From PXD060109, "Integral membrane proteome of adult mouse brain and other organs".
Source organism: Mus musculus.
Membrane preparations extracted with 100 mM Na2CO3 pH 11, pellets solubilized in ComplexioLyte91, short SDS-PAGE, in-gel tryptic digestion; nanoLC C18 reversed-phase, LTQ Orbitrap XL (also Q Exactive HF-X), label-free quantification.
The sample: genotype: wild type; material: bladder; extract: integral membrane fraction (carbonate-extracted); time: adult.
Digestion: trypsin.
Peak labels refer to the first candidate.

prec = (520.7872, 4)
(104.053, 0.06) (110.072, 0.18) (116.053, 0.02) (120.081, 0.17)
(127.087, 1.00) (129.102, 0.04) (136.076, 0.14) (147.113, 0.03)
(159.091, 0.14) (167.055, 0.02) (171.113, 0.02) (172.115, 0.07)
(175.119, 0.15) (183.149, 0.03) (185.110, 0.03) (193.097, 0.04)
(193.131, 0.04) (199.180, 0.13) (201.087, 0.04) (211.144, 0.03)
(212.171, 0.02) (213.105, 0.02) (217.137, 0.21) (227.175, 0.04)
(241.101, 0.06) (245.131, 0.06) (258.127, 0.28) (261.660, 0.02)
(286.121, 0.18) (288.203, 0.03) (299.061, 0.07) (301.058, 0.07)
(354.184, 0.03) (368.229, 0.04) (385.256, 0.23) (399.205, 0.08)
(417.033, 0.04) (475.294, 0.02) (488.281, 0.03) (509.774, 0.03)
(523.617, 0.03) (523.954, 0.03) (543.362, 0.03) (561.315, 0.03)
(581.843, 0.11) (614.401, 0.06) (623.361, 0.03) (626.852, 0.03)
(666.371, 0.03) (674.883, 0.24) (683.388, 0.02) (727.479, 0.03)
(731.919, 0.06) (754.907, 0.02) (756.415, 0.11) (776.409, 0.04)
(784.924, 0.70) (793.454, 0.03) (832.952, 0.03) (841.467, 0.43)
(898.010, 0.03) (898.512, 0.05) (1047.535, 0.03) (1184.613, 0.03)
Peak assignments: {"175.119": "y1 +R", "288.203": "y2 +I", "385.256": "y3 +P", "193.131": "y3^2", "261.660": "y4^2 +H", "623.361": "y5 +T", "581.843": "y10^2", "674.883": "y11^2 +W", "756.415": "y12^2 +Y", "784.924": "y13^2 +G", "523.617": "y13^3", "841.467": "y14^2 +L", "561.315": "y14^3", "898.010": "y15^2 +I", "286.121": "b2 +[+57.0215]-PM", "399.205": "b3 +I", "368.229": "y3-NH3", "666.371": "y11-NH3^2", "776.409": "y13-NH3^2", "832.952": "y14-NH3^2", "127.087": "a1", "258.127": "a2", "171.113": "int(LG)", "183.149": "int(PI-CO)", "199.180": "int(IL-CO)", "211.144": "int(PI)", "217.137": "int(MI-CO)", "227.175": "int(IL)", "245.131": "int(MI)", "104.053": "imm. M", "110.072": "imm. H", "136.076": "imm. Y", "159.091": "imm. W", "523.954": "y13^3 isotope", "898.512": "y15^2 isotope"}
Call: [+57.0215]-PMILGYWNVRGLTHPIR
Match confidence: 60%
Runners-up: PM[+57.0215]ILGYWNVRGLTHPIR [15%]